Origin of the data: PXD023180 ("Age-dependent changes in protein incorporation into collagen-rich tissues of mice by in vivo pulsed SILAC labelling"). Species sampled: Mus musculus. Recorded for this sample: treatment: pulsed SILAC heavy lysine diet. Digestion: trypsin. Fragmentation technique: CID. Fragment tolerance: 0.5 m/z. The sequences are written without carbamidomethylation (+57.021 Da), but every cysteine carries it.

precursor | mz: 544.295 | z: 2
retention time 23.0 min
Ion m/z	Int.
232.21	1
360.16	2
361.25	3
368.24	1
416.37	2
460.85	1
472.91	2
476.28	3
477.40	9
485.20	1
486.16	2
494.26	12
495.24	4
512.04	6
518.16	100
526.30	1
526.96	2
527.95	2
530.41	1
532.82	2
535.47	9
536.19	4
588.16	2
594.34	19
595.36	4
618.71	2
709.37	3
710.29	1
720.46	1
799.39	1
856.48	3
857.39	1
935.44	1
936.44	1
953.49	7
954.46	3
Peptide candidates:
1. K[+6.0201]PFDPENTK[+6.0201] | 99%
Share of listed intensity explained: 38%; Bond coverage: 5 of 8; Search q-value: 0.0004; Order not shown by the fragments: P5-E6, N7-K9
Explained peaks: y3 = 368.24, y5 = 594.34, y6 = 709.37, y7 = 856.48, y8 = 953.49, y8^2 = 477.40, b2 = 232.21, b4 = 494.26, b3-H2O = 361.25, b4-H2O = 476.28, parent-H2O^2 = 535.47, b4 isotope = 495.24, y5 isotope = 595.36, y6 isotope = 710.29, y7 isotope = 857.39, y8 isotope = 954.46